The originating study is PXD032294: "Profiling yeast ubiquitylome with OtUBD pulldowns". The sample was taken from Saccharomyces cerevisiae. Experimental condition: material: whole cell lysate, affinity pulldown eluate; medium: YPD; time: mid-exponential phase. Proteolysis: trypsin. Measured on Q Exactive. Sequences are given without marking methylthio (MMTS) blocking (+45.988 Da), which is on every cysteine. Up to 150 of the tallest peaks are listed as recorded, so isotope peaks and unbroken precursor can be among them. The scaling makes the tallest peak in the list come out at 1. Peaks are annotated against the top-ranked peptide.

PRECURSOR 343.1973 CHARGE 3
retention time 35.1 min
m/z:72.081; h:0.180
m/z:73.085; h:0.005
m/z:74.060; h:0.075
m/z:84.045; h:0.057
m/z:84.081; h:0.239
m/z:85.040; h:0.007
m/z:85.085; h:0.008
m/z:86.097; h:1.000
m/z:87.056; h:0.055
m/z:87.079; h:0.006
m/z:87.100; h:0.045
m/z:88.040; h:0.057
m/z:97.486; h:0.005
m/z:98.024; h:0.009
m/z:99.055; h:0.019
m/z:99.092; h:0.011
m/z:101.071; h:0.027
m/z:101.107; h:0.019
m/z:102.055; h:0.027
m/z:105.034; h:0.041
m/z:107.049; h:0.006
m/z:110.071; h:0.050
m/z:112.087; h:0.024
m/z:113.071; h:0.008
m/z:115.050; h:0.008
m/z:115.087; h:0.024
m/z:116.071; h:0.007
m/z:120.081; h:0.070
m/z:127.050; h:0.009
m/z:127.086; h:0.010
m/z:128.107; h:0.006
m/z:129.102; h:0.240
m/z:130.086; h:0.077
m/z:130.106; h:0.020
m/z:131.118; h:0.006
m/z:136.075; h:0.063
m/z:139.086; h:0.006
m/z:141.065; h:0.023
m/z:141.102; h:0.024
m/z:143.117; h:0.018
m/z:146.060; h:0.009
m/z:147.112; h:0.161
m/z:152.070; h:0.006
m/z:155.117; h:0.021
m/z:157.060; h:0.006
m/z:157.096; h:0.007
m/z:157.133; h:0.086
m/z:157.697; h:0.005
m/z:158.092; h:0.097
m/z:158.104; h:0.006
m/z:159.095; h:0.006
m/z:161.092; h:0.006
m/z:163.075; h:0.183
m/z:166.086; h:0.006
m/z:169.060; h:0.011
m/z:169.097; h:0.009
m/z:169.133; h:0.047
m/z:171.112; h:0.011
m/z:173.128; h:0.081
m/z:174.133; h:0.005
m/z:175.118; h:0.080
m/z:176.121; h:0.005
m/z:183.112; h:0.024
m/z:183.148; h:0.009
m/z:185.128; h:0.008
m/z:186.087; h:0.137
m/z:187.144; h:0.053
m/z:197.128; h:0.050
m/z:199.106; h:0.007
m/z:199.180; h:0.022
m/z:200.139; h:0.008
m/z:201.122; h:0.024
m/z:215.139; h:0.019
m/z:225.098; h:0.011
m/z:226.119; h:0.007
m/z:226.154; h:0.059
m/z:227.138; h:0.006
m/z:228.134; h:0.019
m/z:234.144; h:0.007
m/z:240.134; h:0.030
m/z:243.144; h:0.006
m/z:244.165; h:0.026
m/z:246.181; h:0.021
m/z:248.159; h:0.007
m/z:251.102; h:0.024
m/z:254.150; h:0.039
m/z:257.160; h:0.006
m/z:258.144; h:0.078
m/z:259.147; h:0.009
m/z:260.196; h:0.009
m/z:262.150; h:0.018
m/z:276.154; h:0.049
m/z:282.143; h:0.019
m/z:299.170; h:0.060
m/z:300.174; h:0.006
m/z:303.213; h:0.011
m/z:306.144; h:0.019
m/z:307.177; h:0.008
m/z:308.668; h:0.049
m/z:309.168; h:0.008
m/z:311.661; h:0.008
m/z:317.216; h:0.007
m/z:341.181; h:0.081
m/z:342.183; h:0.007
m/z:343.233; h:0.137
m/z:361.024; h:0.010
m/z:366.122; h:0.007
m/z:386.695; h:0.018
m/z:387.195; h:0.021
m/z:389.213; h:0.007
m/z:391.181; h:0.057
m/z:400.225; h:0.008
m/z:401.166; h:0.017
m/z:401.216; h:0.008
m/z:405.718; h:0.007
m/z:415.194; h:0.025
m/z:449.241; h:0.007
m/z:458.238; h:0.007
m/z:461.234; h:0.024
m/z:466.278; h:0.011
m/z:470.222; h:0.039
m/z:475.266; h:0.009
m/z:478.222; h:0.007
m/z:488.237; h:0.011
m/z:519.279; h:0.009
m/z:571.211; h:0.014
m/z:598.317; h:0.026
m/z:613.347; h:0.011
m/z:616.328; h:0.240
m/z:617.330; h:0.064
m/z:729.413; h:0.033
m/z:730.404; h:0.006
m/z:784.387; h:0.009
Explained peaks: 147.112 y1; 74.060 y1(2+); 276.154 y2; 391.181 y3; 519.279 y4; 616.328 y5; 308.668 y5(2+); 729.413 y6; 228.134 b2; 299.170 b3; 129.102 y1-18; 130.086 y1-17; 258.144 y2-18; 598.317 y5-18; 282.143 b3-17; 200.139 a2; 157.133 int(AI-28); 158.092 int(NA-28); 185.128 int(AI); 186.087 int(NA); 226.154 int(PK); 341.181 int(PKD); 470.222 int(PKDE); 84.045 immonium E-18; 84.081 immonium K-17; 86.097 immonium L/I; 87.056 immonium N; 88.040 immonium D; 101.107 immonium K; 102.055 immonium E; 85.085 immonium K-17 iso1; 87.100 immonium L/I iso1; 130.106 y1-18 iso1; 159.095 int(NA-28) iso1; 259.147 y2-18 iso1; 300.174 b3 iso1; 309.168 y5(2+) iso1; 342.183 int(PKD) iso1; 617.330 y5 iso1
Rank 1: INAIPKDEK
Conf.: confident, 99%
Alternative assignments: none
Modified residues: none
Mass error: -0.9 ppm
Matched intensity: 62%
Source protein: Importin beta-like protein KAP120 (KAP120, Q02932)
Protein positions: 82-90
Stretches of unproven order: I1-N2